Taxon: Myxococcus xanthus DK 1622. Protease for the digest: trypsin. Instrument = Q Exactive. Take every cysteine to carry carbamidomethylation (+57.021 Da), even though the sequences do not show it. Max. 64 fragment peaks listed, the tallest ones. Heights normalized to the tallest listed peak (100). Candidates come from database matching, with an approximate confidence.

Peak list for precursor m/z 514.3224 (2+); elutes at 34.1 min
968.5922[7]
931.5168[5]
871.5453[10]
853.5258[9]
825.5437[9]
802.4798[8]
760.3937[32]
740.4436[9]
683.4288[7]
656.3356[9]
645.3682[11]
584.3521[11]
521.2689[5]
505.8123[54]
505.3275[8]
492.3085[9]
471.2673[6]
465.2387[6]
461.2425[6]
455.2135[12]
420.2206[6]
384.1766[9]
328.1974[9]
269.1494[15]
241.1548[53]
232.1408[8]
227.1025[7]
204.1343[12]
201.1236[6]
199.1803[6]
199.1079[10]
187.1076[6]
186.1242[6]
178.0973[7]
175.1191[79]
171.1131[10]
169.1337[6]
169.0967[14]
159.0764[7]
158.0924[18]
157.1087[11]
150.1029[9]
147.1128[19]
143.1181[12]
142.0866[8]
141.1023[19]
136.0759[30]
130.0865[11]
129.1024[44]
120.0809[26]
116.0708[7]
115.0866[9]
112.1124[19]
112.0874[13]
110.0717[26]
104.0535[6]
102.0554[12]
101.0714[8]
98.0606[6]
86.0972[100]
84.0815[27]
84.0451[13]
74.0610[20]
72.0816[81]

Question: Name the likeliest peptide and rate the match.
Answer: RGTGVLVGLR 99%

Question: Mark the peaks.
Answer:
imm(V) 72.08
imm(T) 74.06
imm(L/I) 86.10
imm(R-17) 112.09
y1-18 157.11
y1-17 158.09
y1 175.12
y3-17 328.20
b5 471.27
p-17^2 505.81
b6 584.35
b8 740.44
b9 853.53